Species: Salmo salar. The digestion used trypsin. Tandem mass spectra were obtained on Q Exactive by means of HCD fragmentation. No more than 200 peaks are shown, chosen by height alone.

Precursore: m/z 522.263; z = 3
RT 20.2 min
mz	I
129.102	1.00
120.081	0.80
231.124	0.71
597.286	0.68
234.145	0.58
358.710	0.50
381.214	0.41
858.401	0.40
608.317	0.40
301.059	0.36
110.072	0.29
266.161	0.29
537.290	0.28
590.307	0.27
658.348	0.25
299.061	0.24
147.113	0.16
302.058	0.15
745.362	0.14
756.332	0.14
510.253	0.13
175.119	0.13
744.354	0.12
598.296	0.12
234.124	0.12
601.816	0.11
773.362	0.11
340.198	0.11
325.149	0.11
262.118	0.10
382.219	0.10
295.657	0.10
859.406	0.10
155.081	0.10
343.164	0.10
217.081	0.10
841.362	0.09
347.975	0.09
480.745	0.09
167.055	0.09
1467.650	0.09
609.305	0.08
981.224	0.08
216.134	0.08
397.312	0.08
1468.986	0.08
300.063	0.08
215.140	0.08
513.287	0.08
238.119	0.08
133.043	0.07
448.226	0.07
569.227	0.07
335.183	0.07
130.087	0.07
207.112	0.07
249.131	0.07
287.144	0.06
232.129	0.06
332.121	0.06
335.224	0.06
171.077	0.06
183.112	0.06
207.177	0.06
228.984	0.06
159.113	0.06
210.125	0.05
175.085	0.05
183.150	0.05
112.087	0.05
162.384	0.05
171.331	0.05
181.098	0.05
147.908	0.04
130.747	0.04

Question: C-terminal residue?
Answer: Lysine, i.e. K.

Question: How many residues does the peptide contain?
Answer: The peptide is 14 residues long.

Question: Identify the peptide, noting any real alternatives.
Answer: KHPGTSVNFSEFSK
Assignment confidence: high, 99%

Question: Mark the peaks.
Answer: 147.113 = y(1), 234.145 = y(2), 381.214 = y(3), 510.253 = y(4), 597.286 = y(5), 744.354 = y(6), 858.401 = y(7), 266.161 = b(2), 608.317 = b(6), 129.102 = y(1)-18, 130.087 = y(1)-17, 216.134 = y(2)-18, 841.362 = y(7)-17, 249.131 = b(2)-17, 590.307 = b(6)-18, 295.657 = b(6)-18^2+, 335.224 = a(3), 155.081 = internal-PG, 217.081 = internal-SE, 234.124 = internal-NF-28, 262.118 = internal-NF, 343.164 = internal-PGTS, 110.072 = immonium H, 120.081 = immonium F, 382.219 = y(3) M+1, 859.406 = y(7) M+1

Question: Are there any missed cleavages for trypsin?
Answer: 1 missed: after K1.